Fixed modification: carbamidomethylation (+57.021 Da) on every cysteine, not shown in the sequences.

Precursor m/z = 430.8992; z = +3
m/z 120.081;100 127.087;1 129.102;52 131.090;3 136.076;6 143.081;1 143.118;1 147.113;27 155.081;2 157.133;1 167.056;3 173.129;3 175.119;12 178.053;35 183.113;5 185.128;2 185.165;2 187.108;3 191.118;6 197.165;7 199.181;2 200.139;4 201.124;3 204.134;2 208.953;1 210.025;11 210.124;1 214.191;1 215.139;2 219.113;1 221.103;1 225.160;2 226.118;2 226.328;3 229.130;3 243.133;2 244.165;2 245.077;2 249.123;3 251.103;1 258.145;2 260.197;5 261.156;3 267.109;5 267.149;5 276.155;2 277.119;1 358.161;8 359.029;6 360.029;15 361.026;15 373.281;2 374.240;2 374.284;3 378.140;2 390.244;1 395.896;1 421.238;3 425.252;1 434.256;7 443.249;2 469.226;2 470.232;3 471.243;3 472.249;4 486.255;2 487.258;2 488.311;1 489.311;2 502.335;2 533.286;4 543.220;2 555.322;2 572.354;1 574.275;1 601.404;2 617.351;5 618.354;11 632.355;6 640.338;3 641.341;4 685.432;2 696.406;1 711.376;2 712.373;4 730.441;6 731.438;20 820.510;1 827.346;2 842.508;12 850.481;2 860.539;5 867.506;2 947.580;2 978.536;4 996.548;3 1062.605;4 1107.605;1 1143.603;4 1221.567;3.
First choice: FFEHEVKLNK, very high
PTMs: none; Mass error: -0.8 ppm; Matched intensity: 40%; Taxon: Rattus norvegicus
Peak labels: y1 +K 147.113, y2 +N 261.156, y3 +L 374.240, y4 +K 502.335, y5 +V 601.404, y6 +E 730.441, y7 +H 867.506, y7(2+) 434.256, y8 +E 996.548, y1-H2O 129.102, y7-NH3 850.481, y7-H2O(2+) 425.252, y8-H2O 978.536, a2 267.149, internal-FEHE 543.220, imm(F) 120.081

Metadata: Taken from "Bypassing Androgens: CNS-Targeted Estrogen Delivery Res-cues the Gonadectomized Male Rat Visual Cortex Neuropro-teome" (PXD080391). The sample comes from Rattus norvegicus. enzyme=trypsin. Data acquired on Orbitrap Exploris 480.